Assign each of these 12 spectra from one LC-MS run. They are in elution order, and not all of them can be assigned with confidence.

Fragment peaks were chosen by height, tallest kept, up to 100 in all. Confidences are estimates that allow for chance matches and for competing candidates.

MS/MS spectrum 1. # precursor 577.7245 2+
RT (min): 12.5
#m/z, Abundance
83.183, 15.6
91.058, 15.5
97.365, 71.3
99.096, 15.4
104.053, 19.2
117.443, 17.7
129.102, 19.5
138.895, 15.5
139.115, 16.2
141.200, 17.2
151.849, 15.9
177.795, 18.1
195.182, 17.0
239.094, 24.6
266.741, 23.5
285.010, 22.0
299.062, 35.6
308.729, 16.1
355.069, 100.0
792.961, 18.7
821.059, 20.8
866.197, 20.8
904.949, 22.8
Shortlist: unknown
Precursor neutral mass: 1153.434 Da

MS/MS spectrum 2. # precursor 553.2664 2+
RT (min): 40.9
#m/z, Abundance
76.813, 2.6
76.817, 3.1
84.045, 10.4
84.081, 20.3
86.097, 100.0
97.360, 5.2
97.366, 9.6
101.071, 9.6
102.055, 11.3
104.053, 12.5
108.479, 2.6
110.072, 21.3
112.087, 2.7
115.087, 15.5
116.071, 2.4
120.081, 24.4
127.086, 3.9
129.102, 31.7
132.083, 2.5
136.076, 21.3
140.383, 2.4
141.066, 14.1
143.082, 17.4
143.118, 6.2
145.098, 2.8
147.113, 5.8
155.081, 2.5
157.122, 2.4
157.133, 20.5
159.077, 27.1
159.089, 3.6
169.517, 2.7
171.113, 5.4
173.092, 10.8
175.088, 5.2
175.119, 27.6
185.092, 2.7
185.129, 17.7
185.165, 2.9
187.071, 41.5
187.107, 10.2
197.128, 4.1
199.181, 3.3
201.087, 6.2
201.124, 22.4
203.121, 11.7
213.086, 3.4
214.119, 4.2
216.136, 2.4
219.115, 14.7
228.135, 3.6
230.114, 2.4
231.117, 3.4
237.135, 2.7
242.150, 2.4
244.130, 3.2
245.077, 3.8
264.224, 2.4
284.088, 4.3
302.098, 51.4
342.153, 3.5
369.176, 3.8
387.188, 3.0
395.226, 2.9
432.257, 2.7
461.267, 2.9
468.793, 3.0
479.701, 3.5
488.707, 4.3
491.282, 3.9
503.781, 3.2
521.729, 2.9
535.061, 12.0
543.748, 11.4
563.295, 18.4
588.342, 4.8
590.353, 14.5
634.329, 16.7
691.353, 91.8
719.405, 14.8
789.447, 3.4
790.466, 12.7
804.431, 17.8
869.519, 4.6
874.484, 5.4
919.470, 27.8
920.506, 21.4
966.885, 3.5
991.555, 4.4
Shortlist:
#1 ADDIGVAM[Oxidation]AAR (50%)
#2 something unlisted (50%)
Precursor neutral mass: 1104.518 Da
Peak labels:
  86.10 imm. L/I
  691.35 y7
  302.10 b3
  187.07 b2
  919.47 y9
  175.12 y1
  159.08 a2
  804.43 y8
  143.08 internal AA
  634.33 y6
  115.09 internal AA-CO
  104.05 imm. M
  143.12 internal IG-CO
  171.11 internal IG
  284.09 b3-H2O
  228.14 internal GVA
  112.09 imm. R-NH3

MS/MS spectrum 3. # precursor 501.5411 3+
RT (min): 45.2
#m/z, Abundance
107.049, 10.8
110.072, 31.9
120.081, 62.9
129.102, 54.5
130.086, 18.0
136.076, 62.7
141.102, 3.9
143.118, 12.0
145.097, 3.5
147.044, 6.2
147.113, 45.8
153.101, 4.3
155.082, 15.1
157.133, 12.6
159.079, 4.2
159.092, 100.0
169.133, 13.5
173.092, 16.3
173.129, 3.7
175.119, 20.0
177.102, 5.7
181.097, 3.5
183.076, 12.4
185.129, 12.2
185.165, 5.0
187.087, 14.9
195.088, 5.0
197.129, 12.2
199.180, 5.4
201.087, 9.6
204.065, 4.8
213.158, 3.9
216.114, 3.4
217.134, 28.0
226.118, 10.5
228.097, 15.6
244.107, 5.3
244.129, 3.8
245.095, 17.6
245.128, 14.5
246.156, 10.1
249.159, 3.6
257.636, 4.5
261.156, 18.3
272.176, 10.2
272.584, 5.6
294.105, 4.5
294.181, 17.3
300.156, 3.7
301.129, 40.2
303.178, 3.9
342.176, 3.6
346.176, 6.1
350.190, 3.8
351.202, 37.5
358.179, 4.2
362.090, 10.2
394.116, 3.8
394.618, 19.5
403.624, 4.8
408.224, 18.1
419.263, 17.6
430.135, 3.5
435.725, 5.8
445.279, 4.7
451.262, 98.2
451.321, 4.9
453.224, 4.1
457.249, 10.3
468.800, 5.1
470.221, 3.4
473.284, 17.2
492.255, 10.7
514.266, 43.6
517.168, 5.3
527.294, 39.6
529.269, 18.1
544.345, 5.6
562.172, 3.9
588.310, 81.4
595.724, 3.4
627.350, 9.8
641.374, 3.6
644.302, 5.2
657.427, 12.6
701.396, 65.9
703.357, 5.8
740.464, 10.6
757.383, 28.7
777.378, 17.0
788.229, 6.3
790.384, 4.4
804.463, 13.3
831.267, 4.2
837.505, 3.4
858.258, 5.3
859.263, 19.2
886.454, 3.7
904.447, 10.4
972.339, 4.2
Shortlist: no confident match
Precursor neutral mass: 1501.601 Da

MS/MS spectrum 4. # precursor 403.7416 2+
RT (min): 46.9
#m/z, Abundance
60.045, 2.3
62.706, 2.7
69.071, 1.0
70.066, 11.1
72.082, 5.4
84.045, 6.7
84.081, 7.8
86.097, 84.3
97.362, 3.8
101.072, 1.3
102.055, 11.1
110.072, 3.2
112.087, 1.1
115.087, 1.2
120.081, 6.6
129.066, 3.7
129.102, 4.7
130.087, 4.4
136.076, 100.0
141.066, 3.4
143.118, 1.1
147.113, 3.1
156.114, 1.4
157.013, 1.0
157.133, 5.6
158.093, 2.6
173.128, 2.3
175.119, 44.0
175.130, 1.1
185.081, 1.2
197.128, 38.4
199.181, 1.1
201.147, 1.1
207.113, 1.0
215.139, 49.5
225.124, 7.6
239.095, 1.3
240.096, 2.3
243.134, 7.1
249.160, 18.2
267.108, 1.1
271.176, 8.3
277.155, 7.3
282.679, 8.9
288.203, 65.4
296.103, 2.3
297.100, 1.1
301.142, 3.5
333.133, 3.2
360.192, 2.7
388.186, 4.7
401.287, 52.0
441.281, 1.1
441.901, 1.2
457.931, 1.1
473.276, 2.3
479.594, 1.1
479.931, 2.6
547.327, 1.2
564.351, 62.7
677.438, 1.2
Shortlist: unknown
Precursor neutral mass: 805.469 Da

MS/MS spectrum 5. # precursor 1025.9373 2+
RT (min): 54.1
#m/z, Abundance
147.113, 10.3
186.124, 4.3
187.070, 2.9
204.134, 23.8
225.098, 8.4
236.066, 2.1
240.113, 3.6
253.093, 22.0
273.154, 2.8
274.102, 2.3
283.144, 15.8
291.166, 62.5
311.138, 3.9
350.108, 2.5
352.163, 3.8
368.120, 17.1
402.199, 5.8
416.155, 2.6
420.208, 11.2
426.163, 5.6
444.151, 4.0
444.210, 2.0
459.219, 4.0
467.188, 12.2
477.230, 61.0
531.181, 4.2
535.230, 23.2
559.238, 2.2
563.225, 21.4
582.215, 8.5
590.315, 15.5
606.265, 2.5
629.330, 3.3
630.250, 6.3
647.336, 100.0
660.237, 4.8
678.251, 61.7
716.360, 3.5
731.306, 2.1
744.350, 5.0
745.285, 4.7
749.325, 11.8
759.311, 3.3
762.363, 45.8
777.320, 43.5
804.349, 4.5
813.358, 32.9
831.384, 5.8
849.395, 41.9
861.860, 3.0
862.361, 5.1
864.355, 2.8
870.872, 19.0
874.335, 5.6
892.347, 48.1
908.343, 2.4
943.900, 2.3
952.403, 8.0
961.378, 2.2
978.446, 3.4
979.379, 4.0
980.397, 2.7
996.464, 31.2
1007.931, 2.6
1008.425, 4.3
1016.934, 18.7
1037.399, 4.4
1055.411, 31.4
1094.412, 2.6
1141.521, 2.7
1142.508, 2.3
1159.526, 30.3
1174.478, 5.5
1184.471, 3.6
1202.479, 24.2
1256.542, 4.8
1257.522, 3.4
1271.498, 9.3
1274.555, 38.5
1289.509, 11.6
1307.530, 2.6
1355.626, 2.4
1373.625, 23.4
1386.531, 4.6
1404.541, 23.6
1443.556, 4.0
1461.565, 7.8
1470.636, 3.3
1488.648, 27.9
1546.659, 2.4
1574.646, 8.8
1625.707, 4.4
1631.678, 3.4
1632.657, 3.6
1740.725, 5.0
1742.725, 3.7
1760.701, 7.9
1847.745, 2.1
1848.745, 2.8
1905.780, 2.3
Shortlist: no reliable match
Precursor neutral mass: 2049.860 Da

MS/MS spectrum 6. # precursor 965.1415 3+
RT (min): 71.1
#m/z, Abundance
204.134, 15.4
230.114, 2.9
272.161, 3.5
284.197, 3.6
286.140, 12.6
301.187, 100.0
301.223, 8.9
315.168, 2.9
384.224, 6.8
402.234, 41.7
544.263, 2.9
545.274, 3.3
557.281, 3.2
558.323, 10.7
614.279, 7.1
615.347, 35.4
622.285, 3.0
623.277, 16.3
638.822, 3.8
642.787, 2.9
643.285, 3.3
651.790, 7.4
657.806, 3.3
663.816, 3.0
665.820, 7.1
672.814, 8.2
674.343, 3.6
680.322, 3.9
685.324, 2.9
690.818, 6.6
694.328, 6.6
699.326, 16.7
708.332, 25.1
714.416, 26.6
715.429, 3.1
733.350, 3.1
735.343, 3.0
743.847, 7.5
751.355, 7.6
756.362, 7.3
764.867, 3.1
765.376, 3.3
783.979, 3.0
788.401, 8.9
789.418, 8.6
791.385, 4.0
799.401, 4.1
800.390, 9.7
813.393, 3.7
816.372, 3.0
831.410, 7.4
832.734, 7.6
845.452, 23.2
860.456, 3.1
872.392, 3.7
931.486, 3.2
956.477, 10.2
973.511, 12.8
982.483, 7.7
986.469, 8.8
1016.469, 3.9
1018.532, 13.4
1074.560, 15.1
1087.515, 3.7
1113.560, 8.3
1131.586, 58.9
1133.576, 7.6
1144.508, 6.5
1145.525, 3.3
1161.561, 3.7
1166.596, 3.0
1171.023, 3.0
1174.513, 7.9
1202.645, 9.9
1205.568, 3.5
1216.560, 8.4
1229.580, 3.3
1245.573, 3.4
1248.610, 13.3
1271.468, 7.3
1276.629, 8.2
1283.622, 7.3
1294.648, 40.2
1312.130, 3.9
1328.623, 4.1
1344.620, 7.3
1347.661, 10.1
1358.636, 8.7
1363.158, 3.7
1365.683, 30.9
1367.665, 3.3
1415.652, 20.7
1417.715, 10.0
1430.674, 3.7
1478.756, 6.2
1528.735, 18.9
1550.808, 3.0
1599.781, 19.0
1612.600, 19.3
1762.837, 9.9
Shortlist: no peptide assigned
Precursor neutral mass: 2892.403 Da

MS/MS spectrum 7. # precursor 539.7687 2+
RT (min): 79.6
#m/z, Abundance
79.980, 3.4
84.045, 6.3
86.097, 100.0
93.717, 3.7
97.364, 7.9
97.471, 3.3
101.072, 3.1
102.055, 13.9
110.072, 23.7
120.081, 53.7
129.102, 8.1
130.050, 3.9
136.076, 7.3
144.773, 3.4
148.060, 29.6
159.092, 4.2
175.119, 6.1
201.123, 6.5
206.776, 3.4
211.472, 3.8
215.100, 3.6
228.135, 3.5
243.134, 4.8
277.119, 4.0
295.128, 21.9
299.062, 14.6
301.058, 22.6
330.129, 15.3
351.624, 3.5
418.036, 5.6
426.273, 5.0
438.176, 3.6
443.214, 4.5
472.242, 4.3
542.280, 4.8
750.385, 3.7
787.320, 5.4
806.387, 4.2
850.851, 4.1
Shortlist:
#1 VDDVIIEFE (80%)
#2 something unlisted (20%)
Precursor neutral mass: 1077.523 Da
Peak labels:
  86.10 imm. L/I
  120.08 imm. F
  148.06 y1
  295.13 y2
  330.13 b3
  102.06 imm. E
  84.05 imm. E-H2O
  542.28 b5
  243.13 internal IE
  443.21 internal DDVI
  277.12 y2-H2O
  130.05 y1-H2O
  215.10 b2

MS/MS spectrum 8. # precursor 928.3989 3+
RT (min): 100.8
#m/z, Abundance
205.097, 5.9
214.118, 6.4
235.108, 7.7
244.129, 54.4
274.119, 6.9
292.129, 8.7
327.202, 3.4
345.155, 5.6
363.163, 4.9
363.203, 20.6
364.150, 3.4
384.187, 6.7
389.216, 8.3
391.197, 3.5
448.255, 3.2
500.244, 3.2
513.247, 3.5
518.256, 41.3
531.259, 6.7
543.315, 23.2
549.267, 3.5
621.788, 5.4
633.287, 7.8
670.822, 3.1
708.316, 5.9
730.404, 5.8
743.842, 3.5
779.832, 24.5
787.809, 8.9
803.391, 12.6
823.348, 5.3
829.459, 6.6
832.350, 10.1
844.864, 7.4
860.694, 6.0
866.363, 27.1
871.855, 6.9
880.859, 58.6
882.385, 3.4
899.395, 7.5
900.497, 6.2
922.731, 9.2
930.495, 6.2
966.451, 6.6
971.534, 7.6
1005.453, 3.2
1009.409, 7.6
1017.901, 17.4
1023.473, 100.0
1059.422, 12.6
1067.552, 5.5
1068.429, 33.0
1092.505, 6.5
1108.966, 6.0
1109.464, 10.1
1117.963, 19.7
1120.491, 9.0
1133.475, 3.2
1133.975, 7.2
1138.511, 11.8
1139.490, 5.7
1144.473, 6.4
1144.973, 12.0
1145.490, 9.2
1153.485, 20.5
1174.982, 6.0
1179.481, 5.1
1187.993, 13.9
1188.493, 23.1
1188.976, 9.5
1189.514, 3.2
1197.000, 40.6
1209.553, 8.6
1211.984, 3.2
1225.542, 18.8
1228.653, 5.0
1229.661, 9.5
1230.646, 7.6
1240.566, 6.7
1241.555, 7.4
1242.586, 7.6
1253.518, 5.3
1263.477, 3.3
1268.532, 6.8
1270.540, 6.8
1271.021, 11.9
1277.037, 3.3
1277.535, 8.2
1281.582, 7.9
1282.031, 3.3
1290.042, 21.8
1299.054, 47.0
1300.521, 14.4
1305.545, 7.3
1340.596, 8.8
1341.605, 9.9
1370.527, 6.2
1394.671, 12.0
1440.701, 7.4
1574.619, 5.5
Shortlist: no reliable match
Precursor neutral mass: 2782.175 Da

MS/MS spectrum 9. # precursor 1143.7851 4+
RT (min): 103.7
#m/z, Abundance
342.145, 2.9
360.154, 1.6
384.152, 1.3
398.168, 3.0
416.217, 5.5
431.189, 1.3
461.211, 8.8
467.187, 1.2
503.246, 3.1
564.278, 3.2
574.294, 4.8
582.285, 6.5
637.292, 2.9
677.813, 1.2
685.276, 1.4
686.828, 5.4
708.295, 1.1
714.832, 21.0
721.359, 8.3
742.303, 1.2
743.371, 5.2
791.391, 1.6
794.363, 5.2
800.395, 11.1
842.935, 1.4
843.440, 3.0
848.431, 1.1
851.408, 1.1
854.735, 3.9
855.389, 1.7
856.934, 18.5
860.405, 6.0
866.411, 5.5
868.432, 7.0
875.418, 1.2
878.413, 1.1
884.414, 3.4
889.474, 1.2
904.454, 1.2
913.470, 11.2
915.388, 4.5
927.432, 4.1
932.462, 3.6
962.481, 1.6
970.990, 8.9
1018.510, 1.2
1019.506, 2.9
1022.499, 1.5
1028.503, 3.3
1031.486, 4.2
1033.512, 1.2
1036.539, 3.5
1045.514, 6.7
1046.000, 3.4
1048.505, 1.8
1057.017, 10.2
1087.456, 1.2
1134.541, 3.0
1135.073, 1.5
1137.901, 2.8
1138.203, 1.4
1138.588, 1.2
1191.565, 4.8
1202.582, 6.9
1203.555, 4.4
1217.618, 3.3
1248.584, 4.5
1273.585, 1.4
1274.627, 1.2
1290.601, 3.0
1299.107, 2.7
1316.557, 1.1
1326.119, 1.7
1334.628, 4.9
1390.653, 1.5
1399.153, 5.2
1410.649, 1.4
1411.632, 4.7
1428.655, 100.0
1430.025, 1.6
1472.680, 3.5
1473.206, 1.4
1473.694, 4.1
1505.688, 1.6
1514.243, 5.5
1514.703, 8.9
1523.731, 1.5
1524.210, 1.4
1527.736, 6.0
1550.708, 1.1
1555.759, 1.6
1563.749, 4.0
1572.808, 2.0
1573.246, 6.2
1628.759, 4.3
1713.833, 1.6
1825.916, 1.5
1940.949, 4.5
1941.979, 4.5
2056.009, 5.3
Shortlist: no confident match
Precursor neutral mass: 4571.111 Da

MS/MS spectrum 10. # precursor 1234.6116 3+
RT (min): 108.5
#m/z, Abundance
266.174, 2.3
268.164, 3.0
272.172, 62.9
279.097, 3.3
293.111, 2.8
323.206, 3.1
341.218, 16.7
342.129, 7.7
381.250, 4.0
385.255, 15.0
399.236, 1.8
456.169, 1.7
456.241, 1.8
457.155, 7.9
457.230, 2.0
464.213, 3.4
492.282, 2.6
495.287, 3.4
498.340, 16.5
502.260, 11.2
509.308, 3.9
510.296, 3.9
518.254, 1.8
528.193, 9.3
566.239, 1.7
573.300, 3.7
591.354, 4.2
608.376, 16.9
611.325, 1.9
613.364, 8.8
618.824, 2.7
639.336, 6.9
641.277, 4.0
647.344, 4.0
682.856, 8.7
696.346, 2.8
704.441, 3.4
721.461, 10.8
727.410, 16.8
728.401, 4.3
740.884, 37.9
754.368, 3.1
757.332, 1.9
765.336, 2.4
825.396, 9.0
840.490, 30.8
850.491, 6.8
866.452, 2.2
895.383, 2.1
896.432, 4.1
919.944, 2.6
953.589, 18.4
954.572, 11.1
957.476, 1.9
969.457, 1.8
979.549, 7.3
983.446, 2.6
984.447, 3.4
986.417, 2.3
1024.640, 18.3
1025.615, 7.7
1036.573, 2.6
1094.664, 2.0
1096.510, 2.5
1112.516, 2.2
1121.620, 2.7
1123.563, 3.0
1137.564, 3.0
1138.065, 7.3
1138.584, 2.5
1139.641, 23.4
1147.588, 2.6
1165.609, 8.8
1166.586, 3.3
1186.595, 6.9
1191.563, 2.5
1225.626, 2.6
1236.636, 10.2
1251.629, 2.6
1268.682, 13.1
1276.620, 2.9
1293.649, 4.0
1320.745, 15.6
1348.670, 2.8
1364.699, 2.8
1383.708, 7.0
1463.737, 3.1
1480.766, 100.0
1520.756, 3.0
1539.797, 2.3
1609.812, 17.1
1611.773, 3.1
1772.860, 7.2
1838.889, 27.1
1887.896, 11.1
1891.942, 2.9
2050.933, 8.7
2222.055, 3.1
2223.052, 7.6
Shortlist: no reliable match
Precursor neutral mass: 3700.813 Da

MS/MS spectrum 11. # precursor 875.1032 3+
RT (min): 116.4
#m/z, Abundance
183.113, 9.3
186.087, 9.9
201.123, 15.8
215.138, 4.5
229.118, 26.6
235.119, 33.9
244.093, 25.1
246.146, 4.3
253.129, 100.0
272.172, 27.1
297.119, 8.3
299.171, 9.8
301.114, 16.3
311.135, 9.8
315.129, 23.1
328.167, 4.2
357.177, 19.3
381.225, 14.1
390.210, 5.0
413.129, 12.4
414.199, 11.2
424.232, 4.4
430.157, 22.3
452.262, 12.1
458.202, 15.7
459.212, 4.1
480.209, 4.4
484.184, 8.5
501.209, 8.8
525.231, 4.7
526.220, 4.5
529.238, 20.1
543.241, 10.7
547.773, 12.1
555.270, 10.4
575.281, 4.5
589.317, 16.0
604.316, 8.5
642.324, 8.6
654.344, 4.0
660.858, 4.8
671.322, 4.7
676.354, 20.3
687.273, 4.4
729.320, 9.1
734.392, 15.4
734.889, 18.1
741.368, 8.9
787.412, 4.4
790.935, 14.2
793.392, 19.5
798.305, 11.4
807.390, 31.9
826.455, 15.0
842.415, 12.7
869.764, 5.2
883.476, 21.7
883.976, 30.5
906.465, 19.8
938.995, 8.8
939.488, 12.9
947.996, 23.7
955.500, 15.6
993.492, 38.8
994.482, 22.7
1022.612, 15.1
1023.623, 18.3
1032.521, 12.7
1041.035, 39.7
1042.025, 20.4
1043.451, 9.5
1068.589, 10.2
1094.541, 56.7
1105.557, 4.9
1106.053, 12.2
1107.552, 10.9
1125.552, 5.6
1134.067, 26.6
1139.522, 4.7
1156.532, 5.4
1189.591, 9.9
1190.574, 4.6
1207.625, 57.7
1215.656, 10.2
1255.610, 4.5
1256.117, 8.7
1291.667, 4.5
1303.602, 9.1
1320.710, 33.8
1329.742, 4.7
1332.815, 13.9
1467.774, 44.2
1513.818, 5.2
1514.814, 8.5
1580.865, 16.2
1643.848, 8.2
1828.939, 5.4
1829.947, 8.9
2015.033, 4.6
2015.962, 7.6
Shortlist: not identified
Precursor neutral mass: 2622.288 Da

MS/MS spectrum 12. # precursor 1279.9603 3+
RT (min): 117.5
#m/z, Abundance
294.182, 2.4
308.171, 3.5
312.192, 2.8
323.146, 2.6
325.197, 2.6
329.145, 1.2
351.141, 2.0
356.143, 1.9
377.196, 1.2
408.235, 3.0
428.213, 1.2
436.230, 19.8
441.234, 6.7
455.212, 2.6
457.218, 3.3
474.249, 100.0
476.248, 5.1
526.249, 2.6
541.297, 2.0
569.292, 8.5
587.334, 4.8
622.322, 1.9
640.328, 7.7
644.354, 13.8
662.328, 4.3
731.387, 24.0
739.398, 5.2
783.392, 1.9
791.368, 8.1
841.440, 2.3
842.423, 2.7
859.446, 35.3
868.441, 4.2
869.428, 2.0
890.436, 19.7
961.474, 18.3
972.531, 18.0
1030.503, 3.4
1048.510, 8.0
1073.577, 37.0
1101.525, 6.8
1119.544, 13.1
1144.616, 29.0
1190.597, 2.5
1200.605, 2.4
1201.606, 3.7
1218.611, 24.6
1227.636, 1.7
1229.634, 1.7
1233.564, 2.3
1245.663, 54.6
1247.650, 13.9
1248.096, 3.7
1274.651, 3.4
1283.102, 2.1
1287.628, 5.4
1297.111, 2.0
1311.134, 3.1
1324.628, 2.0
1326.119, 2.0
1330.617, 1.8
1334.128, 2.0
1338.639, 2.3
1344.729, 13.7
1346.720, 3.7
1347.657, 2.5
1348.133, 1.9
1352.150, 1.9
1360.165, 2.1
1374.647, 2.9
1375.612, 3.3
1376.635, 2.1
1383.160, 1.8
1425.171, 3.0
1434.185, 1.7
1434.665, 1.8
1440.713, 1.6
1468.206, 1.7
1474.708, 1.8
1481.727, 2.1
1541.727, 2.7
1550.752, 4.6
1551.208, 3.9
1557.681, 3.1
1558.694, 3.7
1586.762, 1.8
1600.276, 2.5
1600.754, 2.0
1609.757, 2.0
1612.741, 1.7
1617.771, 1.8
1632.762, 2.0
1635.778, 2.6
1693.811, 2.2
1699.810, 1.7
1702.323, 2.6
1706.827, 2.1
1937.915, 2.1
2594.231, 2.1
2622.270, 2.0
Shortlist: unknown
Precursor neutral mass: 3836.859 Da

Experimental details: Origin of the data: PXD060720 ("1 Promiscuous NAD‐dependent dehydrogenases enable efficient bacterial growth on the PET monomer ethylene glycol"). The origin of the sample is Paracoccus denitrificans SD1. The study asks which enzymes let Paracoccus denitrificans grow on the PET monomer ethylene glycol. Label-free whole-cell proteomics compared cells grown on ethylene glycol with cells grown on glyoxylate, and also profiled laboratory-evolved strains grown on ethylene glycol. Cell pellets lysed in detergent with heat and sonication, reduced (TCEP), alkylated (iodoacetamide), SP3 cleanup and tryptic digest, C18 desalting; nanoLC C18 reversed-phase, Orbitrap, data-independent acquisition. Conditions of this sample: material: cells. Protease: trypsin. Instrument = Orbitrap Exploris 480; fragmentation = HCD.